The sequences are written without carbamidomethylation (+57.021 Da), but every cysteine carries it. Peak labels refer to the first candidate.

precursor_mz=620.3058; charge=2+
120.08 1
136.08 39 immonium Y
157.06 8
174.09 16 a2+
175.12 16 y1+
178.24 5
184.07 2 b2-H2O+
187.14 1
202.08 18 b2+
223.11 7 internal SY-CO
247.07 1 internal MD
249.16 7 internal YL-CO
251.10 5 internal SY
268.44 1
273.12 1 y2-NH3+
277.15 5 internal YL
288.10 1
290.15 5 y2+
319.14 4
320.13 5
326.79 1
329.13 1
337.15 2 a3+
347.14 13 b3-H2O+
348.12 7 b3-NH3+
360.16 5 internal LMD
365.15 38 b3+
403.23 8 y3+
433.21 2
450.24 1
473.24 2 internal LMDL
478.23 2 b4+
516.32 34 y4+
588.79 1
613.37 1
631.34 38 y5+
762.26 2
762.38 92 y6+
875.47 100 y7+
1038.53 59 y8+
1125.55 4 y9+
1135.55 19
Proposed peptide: NSYLMDLIDR
Assignment confidence: 99%
Mods: none
Intensity explained: 90%
Cleavages seen: 9 of 9
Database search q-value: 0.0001
Precursor neutral mass: 1238.597 Da

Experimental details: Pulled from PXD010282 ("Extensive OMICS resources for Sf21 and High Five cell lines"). Organisms in this study: Spodoptera frugiperda and Trichoplusia ni. Sample details: strain: High Five; material: cells; extract: tryptic peptides, high pH reversed-phase prefractionated; method: MaxQuant Andromeda peak list, HCD FTMS. Protease: trypsin. Fragments with a clear isotope pattern were recalculated as singly charged ions.